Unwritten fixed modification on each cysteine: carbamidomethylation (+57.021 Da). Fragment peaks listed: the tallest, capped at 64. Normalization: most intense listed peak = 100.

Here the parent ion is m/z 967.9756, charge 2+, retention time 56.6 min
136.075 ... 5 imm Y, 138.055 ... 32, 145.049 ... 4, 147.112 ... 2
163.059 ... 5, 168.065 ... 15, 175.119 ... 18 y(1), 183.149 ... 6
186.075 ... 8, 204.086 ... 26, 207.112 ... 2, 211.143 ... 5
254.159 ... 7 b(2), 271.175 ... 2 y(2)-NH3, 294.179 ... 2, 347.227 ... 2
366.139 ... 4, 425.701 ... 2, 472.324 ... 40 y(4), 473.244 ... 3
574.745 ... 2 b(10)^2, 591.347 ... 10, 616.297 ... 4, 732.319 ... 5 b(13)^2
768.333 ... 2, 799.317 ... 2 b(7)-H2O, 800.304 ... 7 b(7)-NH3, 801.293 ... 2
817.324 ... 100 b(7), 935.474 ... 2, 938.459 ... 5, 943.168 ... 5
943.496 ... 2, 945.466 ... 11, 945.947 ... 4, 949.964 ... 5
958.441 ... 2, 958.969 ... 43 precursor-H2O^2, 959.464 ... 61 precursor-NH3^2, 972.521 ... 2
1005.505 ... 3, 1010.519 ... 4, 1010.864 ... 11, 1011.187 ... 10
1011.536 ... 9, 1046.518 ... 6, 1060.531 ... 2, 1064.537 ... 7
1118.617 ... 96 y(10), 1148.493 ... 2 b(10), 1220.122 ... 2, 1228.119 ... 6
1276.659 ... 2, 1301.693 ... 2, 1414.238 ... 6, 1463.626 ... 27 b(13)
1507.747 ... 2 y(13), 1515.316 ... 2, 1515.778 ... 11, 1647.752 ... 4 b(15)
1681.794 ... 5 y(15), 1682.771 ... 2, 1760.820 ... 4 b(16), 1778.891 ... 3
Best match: RPSSNCDPYAVTDALIR
Confidence in the match: good, 90%
Calculated mass: 1933.9316 Da
Precursor error: +2.6 ppm
Bonds covered: 7 of 16
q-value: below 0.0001
Protein match: Glutamine synthetase (A0A7M7T9S9)
Order taken from the database: R1-P2, N5-D7, P8-A10, V11-D13, A14-L15

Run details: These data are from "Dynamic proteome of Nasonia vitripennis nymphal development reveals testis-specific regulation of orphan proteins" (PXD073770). Organism of origin: Nasonia vitripennis. Proteins were digested with trypsin. Recorded on Q Exactive HF.